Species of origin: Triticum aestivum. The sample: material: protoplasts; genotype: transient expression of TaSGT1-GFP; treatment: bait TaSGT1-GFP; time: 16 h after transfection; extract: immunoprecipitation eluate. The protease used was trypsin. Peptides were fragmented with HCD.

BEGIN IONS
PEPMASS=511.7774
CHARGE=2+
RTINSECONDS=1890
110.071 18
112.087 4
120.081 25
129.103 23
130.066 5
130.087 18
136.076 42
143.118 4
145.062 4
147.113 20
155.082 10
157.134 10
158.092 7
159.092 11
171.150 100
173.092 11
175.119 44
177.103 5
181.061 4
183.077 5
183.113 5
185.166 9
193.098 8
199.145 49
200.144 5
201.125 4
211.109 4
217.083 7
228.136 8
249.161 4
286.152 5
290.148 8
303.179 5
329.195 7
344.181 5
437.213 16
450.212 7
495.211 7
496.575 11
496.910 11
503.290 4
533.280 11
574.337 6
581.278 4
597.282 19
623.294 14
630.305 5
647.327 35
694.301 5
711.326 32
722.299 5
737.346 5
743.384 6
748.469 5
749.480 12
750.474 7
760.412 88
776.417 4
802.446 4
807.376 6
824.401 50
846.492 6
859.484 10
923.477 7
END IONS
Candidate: VVLNFM[Oxidation]QR 99%
Elemental formula: C45H75N13O12S; Calculated mass: 1021.5379 Da; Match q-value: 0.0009; Measured neutral mass: 1021.540 Da; Order not fixed by the main ion series: none
Ions assigned: 171.15 a2 | 760.41 y6-CH4SO | 824.40 y6 | 199.15 b2 | 175.12 y1 | 647.33 y5-CH4SO | 711.33 y5 | 120.08 immonium F | 597.28 y4 | 533.28 y4-CH4SO | 859.48 y7-CH4SO | 158.09 y1-NH3 | 450.21 y3 | 923.48 y7 | 807.38 y6-NH3 | 286.15 y2-NH3 | 303.18 y2 | 694.30 y5-NH3 | 112.09 immonium R-NH3